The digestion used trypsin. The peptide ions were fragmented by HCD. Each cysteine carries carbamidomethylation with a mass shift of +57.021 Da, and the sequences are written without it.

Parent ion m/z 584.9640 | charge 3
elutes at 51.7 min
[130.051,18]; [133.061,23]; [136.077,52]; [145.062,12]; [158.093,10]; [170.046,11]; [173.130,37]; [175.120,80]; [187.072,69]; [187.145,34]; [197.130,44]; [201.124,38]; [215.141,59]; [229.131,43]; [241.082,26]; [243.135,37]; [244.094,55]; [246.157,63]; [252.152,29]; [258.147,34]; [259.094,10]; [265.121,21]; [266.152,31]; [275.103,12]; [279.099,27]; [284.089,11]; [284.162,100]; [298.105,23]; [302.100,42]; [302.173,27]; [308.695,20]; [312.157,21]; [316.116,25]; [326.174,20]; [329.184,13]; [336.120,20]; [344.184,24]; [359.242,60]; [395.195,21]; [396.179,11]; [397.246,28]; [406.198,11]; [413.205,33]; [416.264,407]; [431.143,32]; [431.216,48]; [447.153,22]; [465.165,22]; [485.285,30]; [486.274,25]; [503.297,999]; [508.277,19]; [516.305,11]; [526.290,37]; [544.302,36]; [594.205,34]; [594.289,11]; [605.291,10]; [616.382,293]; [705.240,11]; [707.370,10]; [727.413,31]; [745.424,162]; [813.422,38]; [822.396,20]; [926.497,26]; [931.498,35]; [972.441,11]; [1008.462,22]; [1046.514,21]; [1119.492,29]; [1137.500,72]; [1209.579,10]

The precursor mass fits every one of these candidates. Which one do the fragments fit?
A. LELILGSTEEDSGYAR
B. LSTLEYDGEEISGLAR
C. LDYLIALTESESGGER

Candidate B. Matched b and y ion counts: 3 for A, 20 for B and 1 for C.

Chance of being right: 0.99
Fragment annotation:
136.077,imm Y
145.062,internal-SG
158.093,y1-NH3+
173.130,a2+
175.120,y1+
187.072,internal-GE
187.145,internal-TL-CO
197.130,internal-TL-H2O
201.124,b2+
215.141,internal-TL
229.131,y2-NH3+
241.082,internal-EE-H2O
243.135,internal-LE
246.157,y2+
252.152,y5++
258.147,internal-ISG
259.094,internal-EE
279.099,internal-YD
284.089,internal-DGE-H2O
284.162,b3-H2O+
298.105,internal-GEE-H2O
302.100,internal-DGE
302.173,b3+
308.695,y6++
316.116,internal-GEE
326.174,internal-TLE-H2O
329.184,internal-SGLA
336.120,internal-YDG
344.184,internal-TLE
359.242,y3+
397.246,b4-H2O+
406.198,internal-LEY
416.264,y4+
431.143,internal-DGEE
431.216,internal-STLE
465.165,internal-EYDG
485.285,y5-H2O+
486.274,y5-NH3+
503.297,y5+
516.305,a5+
526.290,b5-H2O+
544.302,b5+
605.291,y11++
616.382,y6+
707.370,b6+
727.413,y7-H2O+
745.424,y7+
822.396,b7+
931.498,y9+
1008.462,b9+
1046.514,y10+
1119.492,b10-H2O+
1137.500,b10+
1209.579,y11+